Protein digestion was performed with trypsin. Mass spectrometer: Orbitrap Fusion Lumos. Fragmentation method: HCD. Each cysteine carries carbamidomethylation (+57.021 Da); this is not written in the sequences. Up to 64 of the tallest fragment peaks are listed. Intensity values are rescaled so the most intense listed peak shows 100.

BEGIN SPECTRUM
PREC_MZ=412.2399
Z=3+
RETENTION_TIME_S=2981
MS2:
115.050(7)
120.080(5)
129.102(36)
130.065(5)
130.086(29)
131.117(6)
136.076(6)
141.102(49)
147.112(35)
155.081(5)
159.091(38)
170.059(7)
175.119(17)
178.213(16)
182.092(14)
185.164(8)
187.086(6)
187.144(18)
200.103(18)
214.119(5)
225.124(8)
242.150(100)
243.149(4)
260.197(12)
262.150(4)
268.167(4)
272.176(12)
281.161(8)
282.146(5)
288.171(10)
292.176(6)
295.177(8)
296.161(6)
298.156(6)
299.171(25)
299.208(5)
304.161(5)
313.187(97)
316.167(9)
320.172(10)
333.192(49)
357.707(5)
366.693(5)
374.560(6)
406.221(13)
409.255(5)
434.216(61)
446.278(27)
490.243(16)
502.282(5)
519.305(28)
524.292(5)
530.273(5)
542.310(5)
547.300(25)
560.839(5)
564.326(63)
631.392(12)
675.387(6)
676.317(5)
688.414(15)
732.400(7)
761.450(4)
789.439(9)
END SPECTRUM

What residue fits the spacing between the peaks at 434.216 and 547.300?
Taking the difference yields 113.084, in agreement with leucine or isoleucine (L/I), residue mass 113.084.

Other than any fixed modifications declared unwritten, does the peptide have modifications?
Affirmative: a diglycine remnant of ubiquitin on K5.

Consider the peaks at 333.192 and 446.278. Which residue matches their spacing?
The residue mass of leucine or isoleucine (L/I) is 113.084, which matches the gap of 113.086.

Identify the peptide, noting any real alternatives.
RYNIK[GG]LWK
Confidence: confident

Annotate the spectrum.
434.22 is b3 | 333.19 is y2 | 159.09 is W immonium | 129.10 is y1-H2O | 147.11 is y1 | 130.09 is y1-NH3 | 519.31 is a4 | 446.28 is y3 | 547.30 is b4 | 688.41 is y4 | 406.22 is a3 | 320.17 is b2 | 789.44 is b5 | 316.17 is y2-NH3 | 136.08 is Y immonium | 292.18 is a2 | 542.31 is internal K[GG]LW | 530.27 is b4-NH3

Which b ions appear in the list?
b2, b3, b4 and b5.

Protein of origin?
Serine/threonine-protein phosphatase PP1-alpha catalytic subunit (PPP1CA, P62136), residues 143 to 150 (not unique: other genes encoding it, 1).